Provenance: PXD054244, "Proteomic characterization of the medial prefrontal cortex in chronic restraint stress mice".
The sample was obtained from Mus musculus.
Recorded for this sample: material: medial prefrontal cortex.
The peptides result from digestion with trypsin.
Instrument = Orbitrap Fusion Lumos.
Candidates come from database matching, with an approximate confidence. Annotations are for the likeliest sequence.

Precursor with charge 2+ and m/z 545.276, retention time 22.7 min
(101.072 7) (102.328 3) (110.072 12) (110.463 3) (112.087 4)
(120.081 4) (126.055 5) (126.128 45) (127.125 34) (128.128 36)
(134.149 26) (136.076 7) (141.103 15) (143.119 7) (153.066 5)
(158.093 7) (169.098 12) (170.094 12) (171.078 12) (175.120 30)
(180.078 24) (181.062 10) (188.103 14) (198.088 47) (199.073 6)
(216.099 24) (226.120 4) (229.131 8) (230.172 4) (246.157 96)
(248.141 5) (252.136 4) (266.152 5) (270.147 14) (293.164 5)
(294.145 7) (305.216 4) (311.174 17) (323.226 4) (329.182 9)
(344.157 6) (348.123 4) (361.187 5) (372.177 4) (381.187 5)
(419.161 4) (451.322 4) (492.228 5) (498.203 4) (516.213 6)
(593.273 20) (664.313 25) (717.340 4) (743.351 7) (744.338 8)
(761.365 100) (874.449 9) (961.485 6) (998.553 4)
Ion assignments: a_1 = 101.072 | Imm-R-NH3 = 112.087 | internal PA-CO = 141.103 | y_1-NH3 = 158.093 | internal PA = 169.098 | y_1 = 175.120 | a_2 = 188.103 | b_2-H2O = 198.088 | b_2-NH3 = 199.073 | b_2 = 216.099 | y_2-NH3 = 229.131 | y_2 = 246.157 | internal PAT-H2O = 252.136 | internal PAT = 270.147 | b_3-H2O = 311.174 | b_3 = 329.182 | y_3-NH3 = 344.157 | internal TMN(+0.98) = 348.123 | y_3 = 361.187 | y_7-H2O 2+ = 372.177 | y_7 2+ = 381.187 | internal ATMN(+0.98) = 419.161 | y_4 = 492.228 | internal PATMN(+0.98) = 516.213 | y_5 = 593.273 | y_6 = 664.313 | y_7-H2O = 743.351 | y_7-NH3 = 744.338 | y_7 = 761.365 | y_8 = 874.449 | y_9 = 961.485
Leading candidate: QSIPATMN(+0.98)AR
Reliability: 0.99
Could also be: none
Formula: C44H76N14O16S; Matched intensity: 64%; Cleavages seen: 9 of 9; Protein match: Tenascin-R (Tnr, Q8BYI9); Residues: 674-683; Stretches of unproven order: none